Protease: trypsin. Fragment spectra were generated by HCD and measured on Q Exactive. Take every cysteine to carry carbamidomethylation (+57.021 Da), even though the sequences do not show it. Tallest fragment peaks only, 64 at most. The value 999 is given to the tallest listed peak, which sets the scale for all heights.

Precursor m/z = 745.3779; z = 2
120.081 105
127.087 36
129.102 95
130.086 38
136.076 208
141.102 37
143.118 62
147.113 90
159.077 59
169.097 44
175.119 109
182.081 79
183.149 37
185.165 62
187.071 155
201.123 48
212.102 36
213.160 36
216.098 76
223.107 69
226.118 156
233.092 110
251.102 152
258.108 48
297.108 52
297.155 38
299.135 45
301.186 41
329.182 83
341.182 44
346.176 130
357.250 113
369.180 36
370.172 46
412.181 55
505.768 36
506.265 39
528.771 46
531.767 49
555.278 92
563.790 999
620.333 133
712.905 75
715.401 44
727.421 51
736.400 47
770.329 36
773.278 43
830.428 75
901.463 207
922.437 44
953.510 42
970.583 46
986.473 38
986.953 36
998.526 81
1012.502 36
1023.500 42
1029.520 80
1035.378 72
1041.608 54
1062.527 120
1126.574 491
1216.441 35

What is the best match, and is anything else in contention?
YSLPQADEQTPLK [confident]

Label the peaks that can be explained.
563.79 y10²⁺; 1126.57 y10; 136.08 immonium Y; 901.46 y8; 226.12 int. PQ; 187.07 int. AD; 251.10 b2; 620.33 y11²⁺; 346.18 b3-H2O; 357.25 y3; 233.09 b2-H2O; 129.10 y1-H2O; 555.28 y10-NH3²⁺; 147.11 y1; 1029.52 y9; 830.43 y7; 223.11 a2; 159.08 int. AD-CO; 412.18 int. PQAD; 201.12 int. SL; 258.11 int. EQ; 715.40 y6; 130.09 y1-NH3; 297.16 int. PQA; 1012.50 y9-NH3